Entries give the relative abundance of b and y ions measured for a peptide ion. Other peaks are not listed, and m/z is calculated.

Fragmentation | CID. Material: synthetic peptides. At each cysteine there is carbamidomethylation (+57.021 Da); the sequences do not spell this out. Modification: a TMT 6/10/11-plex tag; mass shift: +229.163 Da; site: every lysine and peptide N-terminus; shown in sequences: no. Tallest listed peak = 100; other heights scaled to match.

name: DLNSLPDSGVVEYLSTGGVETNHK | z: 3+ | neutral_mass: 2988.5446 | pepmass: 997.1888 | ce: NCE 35
- 345.20[3%] (b1)
- 364.72[1%] (y4^2)
- 376.28[11%] (y1)
- 429.24[2%] (y5^2)
- 458.28[3%] (b2)
- 478.77[1%] (y6^2)
- 507.28[5%] (y7^2)
- 513.33[11%] (y2)
- 572.32[8%] (b3)
- 586.32[6%] (y9^2)
- 627.38[7%] (y3)
- 629.83[8%] (y10^2)
- 659.36[14%] (b4)
- 686.38[6%] (y11^2)
- 728.43[24%] (y4)
- 767.91[5%] (y12^2)
- 772.44[100%] (b5)
- 832.43[6%] (y13^2)
- 857.47[29%] (y5)
- 869.49[2%] (b6)
- 881.96[8%] (y14^2)
- 931.50[2%] (y15^2)
- 956.54[9%] (y6)
- 984.52[9%] (b7)
- 1003.52[3%] (y17^2)
- 1013.56[17%] (y7)
- 1070.58[43%] (y8)
- 1071.55[24%] (b8)
- 1109.56[22%] (y19^2)
- 1128.57[16%] (b9)
- 1166.11[3%] (y20^2)
- 1171.63[24%] (y9)
- 1209.62[5%] (y21^2)
- 1227.64[27%] (b10)
- 1258.66[47%] (y10)
- 1266.64[4%] (y22^2)
- 1307.65[10%] (b23^2)
- 1323.18[3%] (y23^2)
- 1326.71[16%] (b11)
- 1371.74[15%] (y11)
- 1455.75[15%] (b12)
- 1534.81[7%] (y12)
- 1618.82[7%] (b13)
- 1663.85[4%] (y13)
- 1731.90[7%] (b14)
- 1762.92[2%] (y14)
- 1818.93[2%] (b15)
- 1977.00[1%] (b17)

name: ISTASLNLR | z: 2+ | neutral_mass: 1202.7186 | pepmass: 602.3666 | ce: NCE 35
- 175.12[4%] (y1)
- 288.20[3%] (y2)
- 343.25[30%] (b1)
- 402.25[4%] (y3)
- 430.29[12%] (b2)
- 431.24[1%] (y8^2)
- 515.33[9%] (y4)
- 531.33[15%] (b3)
- 673.40[12%] (y6)
- 689.40[29%] (b5)
- 774.45[20%] (y7)
- 802.49[18%] (b6)
- 861.48[100%] (y8)
- 916.53[44%] (b7)
- 1029.61[20%] (b8)

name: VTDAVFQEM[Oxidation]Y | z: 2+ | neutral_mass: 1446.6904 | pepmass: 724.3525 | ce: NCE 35
- 329.12[26%] (y2)
- 430.29[5%] (b2)
- 458.16[24%] (y3)
- 545.31[7%] (b3)
- 586.22[31%] (y4)
- 616.35[16%] (b4)
- 733.29[63%] (y5)
- 832.35[9%] (y6)
- 862.49[100%] (b6)
- 903.39[3%] (y7)
- 990.55[72%] (b7)
- 1018.42[3%] (y8)
- 1119.59[51%] (b8)
- 1266.62[3%] (b9)

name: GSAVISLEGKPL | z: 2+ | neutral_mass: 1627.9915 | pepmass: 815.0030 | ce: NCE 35
- 374.22[3%] (b2)
- 445.26[9%] (b3)
- 543.34[2%] (y8^2)
- 544.33[17%] (b4)
- 586.41[2%] (y3)
- 643.43[15%] (y4)
- 657.41[14%] (b5)
- 700.93[100%] (b10^2)
- 744.45[11%] (b6)
- 749.46[4%] (b11^2)
- 772.48[6%] (y5)
- 857.53[7%] (b7)
- 885.56[5%] (y6)
- 972.59[17%] (y7)
- 986.57[15%] (b8)
- 1043.59[3%] (b9)
- 1085.68[13%] (y8)
- 1184.75[4%] (y9)
- 1255.78[2%] (y10)
- 1342.81[1%] (y11)
- 1400.85[1%] (b10)

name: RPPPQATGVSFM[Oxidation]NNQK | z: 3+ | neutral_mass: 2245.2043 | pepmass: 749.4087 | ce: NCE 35
- 376.28[75%] (y1)
- 386.27[75%] (b1)
- 504.33[25%] (y2)
- 517.80[50%] (b8^2)
- 567.34[75%] (b9^2)
- 610.85[75%] (b10^2)
- 618.38[50%] (y3)
- 684.39[75%] (b11^2)
- 685.85[50%] (y10^2)
- 721.37[75%] (y11^2)
- 732.42[75%] (y4)
- 879.46[25%] (y5)
- 930.98[100%] (y15^2)
- 977.57[25%] (b7)

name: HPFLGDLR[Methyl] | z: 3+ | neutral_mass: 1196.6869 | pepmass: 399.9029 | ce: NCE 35
- 189.13[2%] (y1)
- 232.64[3%] (b2^2)
- 294.18[3%] (y5^2)
- 302.22[21%] (y2)
- 306.18[44%] (b3^2)
- 362.72[30%] (b4^2)
- 367.23[84%] (b1)
- 367.71[18%] (y6^2)
- 391.23[3%] (b5^2)
- 416.24[100%] (y7^2)
- 417.25[14%] (y3)
- 448.75[15%] (b6^2)
- 464.28[1%] (b2)
- 474.27[51%] (y4)
- 587.35[61%] (y5)
- 611.35[9%] (b3)
- 734.42[6%] (y6)